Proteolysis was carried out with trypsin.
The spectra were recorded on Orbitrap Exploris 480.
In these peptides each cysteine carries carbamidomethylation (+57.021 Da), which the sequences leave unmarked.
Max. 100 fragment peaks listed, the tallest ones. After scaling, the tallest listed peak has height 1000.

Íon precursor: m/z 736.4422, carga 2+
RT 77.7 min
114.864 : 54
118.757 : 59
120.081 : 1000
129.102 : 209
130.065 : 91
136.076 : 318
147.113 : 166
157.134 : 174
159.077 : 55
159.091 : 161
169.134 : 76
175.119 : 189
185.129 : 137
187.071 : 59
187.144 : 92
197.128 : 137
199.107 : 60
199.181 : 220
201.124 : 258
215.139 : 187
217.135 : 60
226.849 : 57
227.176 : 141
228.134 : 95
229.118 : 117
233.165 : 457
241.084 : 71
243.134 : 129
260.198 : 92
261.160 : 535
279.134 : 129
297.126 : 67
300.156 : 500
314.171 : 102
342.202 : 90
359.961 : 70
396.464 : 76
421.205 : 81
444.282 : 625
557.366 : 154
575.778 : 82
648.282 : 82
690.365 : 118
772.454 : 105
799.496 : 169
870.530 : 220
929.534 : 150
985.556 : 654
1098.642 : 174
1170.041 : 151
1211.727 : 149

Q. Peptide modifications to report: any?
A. No reportable modification.

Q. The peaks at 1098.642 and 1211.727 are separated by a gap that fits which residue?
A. The interval measures 113.085 and matches leucine or isoleucine (L/I), residue mass 113.084.

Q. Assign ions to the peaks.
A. 120.081 is imm. F, 129.102 is y1-H2O, 147.113 is y1, 157.134 is internal AL-CO, 159.077 is internal DA-CO, 185.129 is internal AL, 187.071 is internal DA, 199.181 is internal LL-CO, 201.124 is internal SL, 215.139 is internal LE-CO, 227.176 is internal LL, 229.118 is internal ID, 233.165 is a2, 243.134 is internal LE, 260.198 is y2, 261.160 is b2, 300.156 is internal IDA, 314.171 is internal ALE, 342.202 is internal LID, 444.282 is y4, 557.366 is y5, 799.496 is y7, 870.530 is y8, 985.556 is y9, 1098.642 is y10, 1211.727 is y11

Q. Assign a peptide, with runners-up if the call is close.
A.
* FLLIDALELPSLK: 99%